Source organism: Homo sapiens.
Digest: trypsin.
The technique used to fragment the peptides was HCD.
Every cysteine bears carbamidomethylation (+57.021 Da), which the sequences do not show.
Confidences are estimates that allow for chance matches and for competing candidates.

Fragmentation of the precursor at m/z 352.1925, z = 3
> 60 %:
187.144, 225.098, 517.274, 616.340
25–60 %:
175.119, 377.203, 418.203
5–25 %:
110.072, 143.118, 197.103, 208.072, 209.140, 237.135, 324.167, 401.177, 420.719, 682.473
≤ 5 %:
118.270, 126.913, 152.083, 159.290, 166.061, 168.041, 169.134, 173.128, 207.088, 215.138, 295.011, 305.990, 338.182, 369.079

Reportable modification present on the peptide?
None to report.

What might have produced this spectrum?
1) TLSHVVQDR (99%)

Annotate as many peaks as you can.
- a2, 187.144
- y4, 517.274
- y5, 616.340
- SH internal, 225.098
- y6 2+, 377.203
- y1, 175.119
- y3, 418.203
- SHV internal, 324.167
- imm H, 110.072
- y7 2+, 420.719
- HV internal, 237.135
- SH-CO internal, 197.103
- y3-NH3, 401.177
- HV-CO internal, 209.140
- b2, 215.138
- SH-H2O internal, 207.088
- LSH internal, 338.182

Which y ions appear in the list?
y1, y3, y4, y5, y6 and y7.

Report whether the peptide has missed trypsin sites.
None were missed.

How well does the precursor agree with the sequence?
Calculation gives m/z 352.1928, hence an error of -1.0 ppm.